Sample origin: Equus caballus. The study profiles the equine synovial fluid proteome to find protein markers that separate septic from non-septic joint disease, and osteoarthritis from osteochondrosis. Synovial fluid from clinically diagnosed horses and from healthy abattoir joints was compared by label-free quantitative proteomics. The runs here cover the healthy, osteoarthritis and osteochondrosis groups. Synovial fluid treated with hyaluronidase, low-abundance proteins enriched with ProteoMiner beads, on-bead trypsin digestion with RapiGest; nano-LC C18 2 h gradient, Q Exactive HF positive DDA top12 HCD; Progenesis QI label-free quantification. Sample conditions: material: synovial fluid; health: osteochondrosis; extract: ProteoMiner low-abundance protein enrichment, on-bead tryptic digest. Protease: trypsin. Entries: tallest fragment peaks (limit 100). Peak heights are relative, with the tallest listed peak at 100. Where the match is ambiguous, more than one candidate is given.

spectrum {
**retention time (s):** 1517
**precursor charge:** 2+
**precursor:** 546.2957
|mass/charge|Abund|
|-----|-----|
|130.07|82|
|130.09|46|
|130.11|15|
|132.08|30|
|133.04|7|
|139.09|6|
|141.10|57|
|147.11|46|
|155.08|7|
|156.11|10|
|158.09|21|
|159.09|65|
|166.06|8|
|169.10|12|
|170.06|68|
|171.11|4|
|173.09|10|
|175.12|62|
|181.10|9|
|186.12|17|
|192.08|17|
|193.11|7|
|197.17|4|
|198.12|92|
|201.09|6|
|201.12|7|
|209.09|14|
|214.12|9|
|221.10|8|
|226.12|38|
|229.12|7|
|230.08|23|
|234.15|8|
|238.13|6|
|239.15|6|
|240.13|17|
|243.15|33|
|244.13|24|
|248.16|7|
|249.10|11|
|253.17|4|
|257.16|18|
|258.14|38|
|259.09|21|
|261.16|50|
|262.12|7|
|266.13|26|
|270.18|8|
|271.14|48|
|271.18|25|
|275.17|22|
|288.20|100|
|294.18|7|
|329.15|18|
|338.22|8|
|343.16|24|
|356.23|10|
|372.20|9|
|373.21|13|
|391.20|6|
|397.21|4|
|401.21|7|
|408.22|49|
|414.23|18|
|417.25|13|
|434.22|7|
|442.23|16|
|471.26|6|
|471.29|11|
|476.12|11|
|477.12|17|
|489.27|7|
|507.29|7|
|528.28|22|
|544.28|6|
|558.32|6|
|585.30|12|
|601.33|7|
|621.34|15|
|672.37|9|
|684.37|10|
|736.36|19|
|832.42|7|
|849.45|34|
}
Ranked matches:
* (cam)-GKLDNVFNK	fairly high, 85%
Mods: carbamidomethylation on the N-terminus | Chemical formula: C48H78N14O15 | Theoretical neutral mass: 1090.5771 Da | Precursor error: -0.2 ppm | Explained intensity: 29% | Bonds covered: 8 of 8 | Observed mass: 1090.577 Da
Annotation: [(261.16, "y2"), (408.22, "y3"), (147.11, "y1"), (130.09, "y1-NH3"), (226.12, "b2-NH3"), (849.45, "y7"), (243.15, "b2"), (244.13, "y2-NH3"), (343.16, "internal-LDN"), (736.36, "y6"), (329.15, "internal-DNV"), (442.23, "internal-LDNV"), (621.34, "y5"), (585.30, "b5"), (684.37, "b6"), (356.23, "b3"), (338.22, "b3-H2O"), (832.42, "y7-NH3"), (507.29, "y4"), (489.27, "y8++"), (391.20, "y3-NH3"), (471.26, "b4")]